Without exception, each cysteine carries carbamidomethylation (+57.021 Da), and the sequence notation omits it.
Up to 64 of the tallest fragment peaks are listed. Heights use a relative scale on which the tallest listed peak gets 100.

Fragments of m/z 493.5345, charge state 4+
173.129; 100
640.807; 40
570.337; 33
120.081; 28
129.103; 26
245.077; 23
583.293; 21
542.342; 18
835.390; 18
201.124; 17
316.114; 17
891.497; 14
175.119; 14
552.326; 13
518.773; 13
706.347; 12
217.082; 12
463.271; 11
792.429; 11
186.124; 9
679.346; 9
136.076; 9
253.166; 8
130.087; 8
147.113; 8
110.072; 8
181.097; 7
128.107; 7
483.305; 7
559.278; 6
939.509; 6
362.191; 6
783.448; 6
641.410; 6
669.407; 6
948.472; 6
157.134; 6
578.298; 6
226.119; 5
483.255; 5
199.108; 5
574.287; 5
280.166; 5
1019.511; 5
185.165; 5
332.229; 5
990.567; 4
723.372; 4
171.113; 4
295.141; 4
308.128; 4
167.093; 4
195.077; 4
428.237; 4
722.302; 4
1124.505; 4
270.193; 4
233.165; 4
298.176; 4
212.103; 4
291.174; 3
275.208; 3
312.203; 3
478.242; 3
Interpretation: IRVNSVNPTVVLTDMGKK (near certain)
PTMs: none; Elemental formula: C85H151N25O26S; Backbone bonds with an ion: 14 of 17; From protein: Carbonyl reductase [NADPH] 2 (Cbr2, P08074); Protein positions: 172-189; Precursor neutral mass: 1970.109 Da; Order not fixed by the main ion series: I1-R2, V3-N4, P8-T9
Annotation: 570.337 -> b5+, 129.103 -> y1-H2O+, 542.342 -> a5+, 891.497 -> y8+, 552.326 -> b5-H2O+, 463.271 -> y4+, 792.429 -> y7+, 679.346 -> y6+, 253.166 -> b2-NH3+, 130.087 -> y1-NH3+, 147.113 -> y1+, 483.305 -> b4+, 783.448 -> b7+, 641.410 -> a6+, 669.407 -> b6+, 578.298 -> y5+, 280.166 -> int(PTV-H2O), 332.229 -> y3+, 990.567 -> y9+, 270.193 -> b2+, 298.176 -> int(PTV), 275.208 -> y2+

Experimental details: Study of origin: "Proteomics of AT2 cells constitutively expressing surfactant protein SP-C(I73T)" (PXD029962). Sampled organism(s): Mus musculus. Proteomic comparison of isolated lung alveolar type 2 cells from postnatal day 21 mice. Mice carry the surfactant protein C I73T knock-in mutation, with or without AT2-specific Emc3 deletion, and are compared with controls. The aim is to see how Emc3 loss changes the proteome altered by the mutation. Conditions of this sample: strain: C57BL/6J; material: isolated lung alveolar type 2 cells; genotype: wild type (WT/CreERT). Protease for the digest: trypsin. The instrument was Q Exactive HF, and the fragmentation method was HCD.